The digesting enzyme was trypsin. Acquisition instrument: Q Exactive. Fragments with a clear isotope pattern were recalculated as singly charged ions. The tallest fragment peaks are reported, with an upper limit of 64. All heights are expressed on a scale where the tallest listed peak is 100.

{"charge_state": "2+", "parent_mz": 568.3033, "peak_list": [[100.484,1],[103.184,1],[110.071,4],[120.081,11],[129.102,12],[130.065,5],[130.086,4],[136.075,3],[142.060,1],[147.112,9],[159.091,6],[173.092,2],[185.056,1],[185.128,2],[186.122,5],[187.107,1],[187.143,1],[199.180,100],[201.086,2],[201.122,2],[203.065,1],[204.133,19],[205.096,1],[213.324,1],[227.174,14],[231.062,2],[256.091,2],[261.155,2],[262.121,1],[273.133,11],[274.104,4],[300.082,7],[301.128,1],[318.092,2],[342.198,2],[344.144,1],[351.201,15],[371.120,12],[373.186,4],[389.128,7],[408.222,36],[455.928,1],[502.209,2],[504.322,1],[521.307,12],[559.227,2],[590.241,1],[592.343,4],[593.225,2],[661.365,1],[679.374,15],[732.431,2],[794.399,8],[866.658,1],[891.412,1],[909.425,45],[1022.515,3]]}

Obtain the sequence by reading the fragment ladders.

A neutral mass of 1134.592 Da follows from the precursor at m/z 568.3033 with charge 2+.

y series read C-terminus first; origin at water plus a proton (19.018):
y1 147.112: +128.094 = K
y2 204.133: +57.021 = G
y3 351.201: +147.068 = F
y4 408.222: +57.021 = G
y5 521.307: +113.085 = L/I
y6 592.343: +71.036 = A
y7 679.374: +87.031 = S
y8 794.399: +115.025 = D
y9 909.425: +115.026 = D
y10 1022.515: +113.090 = L/I
End of the y ladder to MH+: 113.08 = L/I

b-ion ladder, read starting at the N-terminus, from a single proton (1.007):
b2 227.174: +226.167 = maybe L/I + L/I
b3 342.198: +115.024 = D

The peptide in the match is LIDDSAIGFGK, at 1134.592 Da by calculation. Caveat: nothing in these steps tells L from I.

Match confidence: 0.99
Annotated peaks:
y1: 147.112
y2: 204.133
y3: 351.201
y4: 408.222
y5: 521.307
y5++: 261.155
y6: 592.343
y7: 679.374
y8: 794.399
y9: 909.425
y10: 1022.515
b2: 227.174
b3: 342.198
y1-H2O: 129.102
y1-NH3: 130.086
y2-H2O: 186.122
y2-NH3: 187.107
y7-H2O: 661.365
y9-H2O: 891.412
a2: 199.180
internal DS-H2O: 185.056
internal AI: 185.128
internal DS: 203.065
internal GF: 205.096
internal DD: 231.062
internal DSA-H2O: 256.091
internal DSA: 274.104
internal DDS-H2O: 300.082
internal DDS: 318.092
internal IDD: 344.144
internal DDSA: 389.128
imm F: 120.081